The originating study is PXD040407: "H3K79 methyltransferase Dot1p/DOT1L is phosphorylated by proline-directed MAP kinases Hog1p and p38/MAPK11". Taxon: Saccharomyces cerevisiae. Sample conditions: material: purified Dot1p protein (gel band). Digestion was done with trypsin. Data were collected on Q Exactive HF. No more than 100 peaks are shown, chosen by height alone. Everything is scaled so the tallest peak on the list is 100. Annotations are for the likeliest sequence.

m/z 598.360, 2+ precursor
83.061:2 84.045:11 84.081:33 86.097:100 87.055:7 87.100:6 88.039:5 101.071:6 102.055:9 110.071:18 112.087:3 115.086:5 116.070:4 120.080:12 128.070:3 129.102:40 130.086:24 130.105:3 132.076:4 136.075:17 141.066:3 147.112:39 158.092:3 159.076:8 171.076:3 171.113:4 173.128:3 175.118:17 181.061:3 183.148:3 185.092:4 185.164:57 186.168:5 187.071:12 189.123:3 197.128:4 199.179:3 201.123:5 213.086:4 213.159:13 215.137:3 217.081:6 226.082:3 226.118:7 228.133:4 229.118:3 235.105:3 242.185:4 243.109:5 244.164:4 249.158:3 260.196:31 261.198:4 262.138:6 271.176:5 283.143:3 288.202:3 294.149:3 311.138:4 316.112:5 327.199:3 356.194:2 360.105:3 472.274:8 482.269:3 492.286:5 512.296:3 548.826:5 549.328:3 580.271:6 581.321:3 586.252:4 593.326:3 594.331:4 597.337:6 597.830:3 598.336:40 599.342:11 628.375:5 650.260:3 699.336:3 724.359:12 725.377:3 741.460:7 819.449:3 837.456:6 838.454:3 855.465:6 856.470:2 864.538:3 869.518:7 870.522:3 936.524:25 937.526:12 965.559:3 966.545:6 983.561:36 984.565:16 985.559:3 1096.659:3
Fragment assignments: y(1)+ +K (147.112) | y(2)+ +L (260.196) | y(4)+ +PD (472.274) | y(5)+ +R (628.375) | y(6)+ +L (741.460) | y(7)+ +Q (869.518) | y(8)+ +N (983.561) | y(8)++ (492.286) | y(9)++ +I (548.826) | b(2)+ +VI (213.159) | b(3)+ +N (327.199) | b(8)+ (936.524) | y(1)-H2O+ (129.102) | y(1)-NH3+ (130.086) | y(2)-H2O+ (242.185) | y(8)-H2O+ (965.559) | a(2)+ (185.164) | PD-CO internal (185.092) | DL-CO internal (201.123) | PD internal (213.086) | IN internal (228.133) | DL internal (229.118) | NQ internal (243.109) | INQ internal (356.194) | LRPD internal (482.269) | NQLR internal (512.296) | imm Q-NH3 (84.045) | imm K-NH3 (84.081) | imm L/I (86.097) | imm N (87.055) | imm D (88.039) | imm Q (101.071) | imm R-NH3 (112.087) | imm L/I isotope (87.100) | y(1)-H2O+ isotope (130.105) | a(2)+ isotope (186.168) | y(2)+ isotope (261.198) | y(9)++ isotope (549.328) | y(7)+ isotope (870.522) | b(8)+ isotope (937.526) | y(8)+ isotope (984.565)
Peptide: VINQLRPDLK
Certainty: 0.99
Intensity explained: 62%
Cleavages seen: 8 of 9
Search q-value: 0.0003
Source protein: Ubiquitin carboxyl-terminal hydrolase 7 (UBP7, P40453)
Stretches of unproven order: P7-D8